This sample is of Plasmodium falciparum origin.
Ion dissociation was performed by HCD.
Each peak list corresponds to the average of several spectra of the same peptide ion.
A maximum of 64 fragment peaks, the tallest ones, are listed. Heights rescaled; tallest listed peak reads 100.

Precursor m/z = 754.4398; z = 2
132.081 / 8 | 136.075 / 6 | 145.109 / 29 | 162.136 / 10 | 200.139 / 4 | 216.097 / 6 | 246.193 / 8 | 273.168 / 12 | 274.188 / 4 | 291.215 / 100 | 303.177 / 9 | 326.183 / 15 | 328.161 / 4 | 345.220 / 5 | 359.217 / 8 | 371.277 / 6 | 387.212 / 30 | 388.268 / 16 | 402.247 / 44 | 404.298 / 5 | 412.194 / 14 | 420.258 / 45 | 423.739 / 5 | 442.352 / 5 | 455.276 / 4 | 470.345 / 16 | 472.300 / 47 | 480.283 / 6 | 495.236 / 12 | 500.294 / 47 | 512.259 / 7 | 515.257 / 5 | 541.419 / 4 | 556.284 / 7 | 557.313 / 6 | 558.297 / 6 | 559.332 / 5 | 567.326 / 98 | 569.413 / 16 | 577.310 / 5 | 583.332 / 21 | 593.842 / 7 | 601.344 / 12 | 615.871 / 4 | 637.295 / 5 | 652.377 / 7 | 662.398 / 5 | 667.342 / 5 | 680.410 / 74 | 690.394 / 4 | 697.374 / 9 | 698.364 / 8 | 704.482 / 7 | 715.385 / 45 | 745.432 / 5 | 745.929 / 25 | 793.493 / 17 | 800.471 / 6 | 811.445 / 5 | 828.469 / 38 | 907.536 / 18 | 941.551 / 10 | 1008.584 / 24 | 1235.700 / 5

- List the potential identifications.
  [iTRAQ4plex]-QNITNILFEK[iTRAQ4plex] (high, 99%)

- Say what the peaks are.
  {"tag ion": 145.11, "internal-TN": 216.10, "b1": 273.17, "y1-17": 274.19, "y1": 291.22, "a2": 359.22, "b2": 387.21, "y2-18": 402.25, "y2": 420.26, "a3": 472.30, "b3": 500.29, "y3": 567.33, "b4-18": 583.33, "b4": 601.34, "y4-18": 662.40, "y4": 680.41, "b5-18": 697.37, "b5-17": 698.36, "b5": 715.39, "prec-18^2+": 745.43, "prec-17^2+": 745.93, "y5": 793.49, "a6": 800.47, "b6-17": 811.45, "b6": 828.47, "y6": 907.54, "b7": 941.55, "y7": 1008.58, "y9": 1235.70}